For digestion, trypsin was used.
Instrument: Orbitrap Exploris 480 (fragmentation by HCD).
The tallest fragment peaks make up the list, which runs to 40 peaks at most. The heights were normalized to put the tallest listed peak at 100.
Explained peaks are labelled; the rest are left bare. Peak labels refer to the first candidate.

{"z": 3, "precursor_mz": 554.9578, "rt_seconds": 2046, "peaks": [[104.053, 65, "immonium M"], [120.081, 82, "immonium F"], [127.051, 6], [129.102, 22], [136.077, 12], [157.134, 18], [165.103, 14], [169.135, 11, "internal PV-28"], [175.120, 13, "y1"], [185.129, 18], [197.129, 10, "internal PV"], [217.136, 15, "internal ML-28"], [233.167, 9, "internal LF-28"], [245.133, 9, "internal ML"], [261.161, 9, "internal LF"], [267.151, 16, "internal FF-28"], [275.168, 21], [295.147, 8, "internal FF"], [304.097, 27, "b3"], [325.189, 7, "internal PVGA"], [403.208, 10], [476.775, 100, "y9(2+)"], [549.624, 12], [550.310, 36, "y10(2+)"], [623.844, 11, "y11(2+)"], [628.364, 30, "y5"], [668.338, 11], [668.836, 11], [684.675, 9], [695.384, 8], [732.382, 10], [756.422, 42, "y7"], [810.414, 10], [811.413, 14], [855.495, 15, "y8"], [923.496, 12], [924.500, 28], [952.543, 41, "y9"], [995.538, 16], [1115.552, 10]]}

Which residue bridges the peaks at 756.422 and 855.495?
Delta = 99.073; match: valine (V) (residue mass 99.068).

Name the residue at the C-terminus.
The residue is arginine (R).

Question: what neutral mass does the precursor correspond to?
Result 1661.852 Da; calc: (m/z − 1.00728) × 3.

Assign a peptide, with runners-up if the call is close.
GDMLFFPVGAPKPMR
Confidence: 0.99